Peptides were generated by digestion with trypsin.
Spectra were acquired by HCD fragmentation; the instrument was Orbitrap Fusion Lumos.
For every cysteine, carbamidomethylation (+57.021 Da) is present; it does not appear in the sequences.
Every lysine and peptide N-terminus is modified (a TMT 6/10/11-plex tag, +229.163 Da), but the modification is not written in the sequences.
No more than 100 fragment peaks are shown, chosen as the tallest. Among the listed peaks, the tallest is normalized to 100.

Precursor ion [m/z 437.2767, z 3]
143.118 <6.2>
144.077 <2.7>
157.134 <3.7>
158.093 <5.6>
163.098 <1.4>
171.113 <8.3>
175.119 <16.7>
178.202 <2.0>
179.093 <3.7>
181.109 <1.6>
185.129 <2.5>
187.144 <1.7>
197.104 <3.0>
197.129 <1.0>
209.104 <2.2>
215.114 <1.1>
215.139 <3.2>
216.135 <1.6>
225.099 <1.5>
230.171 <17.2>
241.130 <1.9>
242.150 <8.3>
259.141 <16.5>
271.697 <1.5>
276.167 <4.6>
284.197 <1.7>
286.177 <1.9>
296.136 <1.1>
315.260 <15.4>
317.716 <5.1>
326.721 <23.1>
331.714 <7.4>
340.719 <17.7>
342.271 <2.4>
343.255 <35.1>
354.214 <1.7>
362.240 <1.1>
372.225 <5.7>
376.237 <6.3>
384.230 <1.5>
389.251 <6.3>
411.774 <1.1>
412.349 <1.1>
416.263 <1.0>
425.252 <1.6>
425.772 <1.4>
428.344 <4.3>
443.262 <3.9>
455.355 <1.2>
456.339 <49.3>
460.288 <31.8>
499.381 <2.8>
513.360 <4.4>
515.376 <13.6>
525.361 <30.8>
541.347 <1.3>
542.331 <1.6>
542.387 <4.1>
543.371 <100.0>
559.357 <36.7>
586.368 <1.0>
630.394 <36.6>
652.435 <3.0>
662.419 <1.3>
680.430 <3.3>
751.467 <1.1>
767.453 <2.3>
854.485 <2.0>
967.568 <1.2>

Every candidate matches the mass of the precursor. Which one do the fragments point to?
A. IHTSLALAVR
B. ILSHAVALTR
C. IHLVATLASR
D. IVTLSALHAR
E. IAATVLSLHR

Choose B, ILSHAVALTR. Compare the matched b and y ions: 3 for A, 18 for B, 3 for C, 6 for D and 4 for E.

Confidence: 99%
Matched peaks: internal AV-CO = 143.118 | internal AL-CO = 157.134 | y1-NH3 = 158.093 | internal AV = 171.113 | y1 = 175.119 | internal HA-CO = 181.109 | internal AL = 185.129 | internal LT-CO = 187.144 | internal SH-CO = 197.104 | internal LT-H2O = 197.129 | internal HA = 209.104 | internal LT = 215.139 | internal SH = 225.099 | cleaved tag = 230.171 | internal AVA = 242.150 | y2-NH3 = 259.141 | y2 = 276.167 | internal VAL = 284.197 | internal ALT = 286.177 | internal SHA = 296.136 | a1 = 315.260 | b4-H2O++ = 331.714 | b4++ = 340.719 | b1 = 343.255 | y3-NH3 = 372.225 | b5++ = 376.237 | y7++ = 384.230 | y3 = 389.251 | b6++ = 425.772 | a2 = 428.344 | y4-NH3 = 443.262 | b2 = 456.339 | y4 = 460.288 | a3 = 515.376 | b3-H2O = 525.361 | y5-H2O = 541.347 | y5-NH3 = 542.331 | b3 = 543.371 | y5 = 559.357 | y6 = 630.394 | a4 = 652.435 | b4-H2O = 662.419 | b4 = 680.430 | b5 = 751.467 | y7 = 767.453 | y8 = 854.485 | y9 = 967.568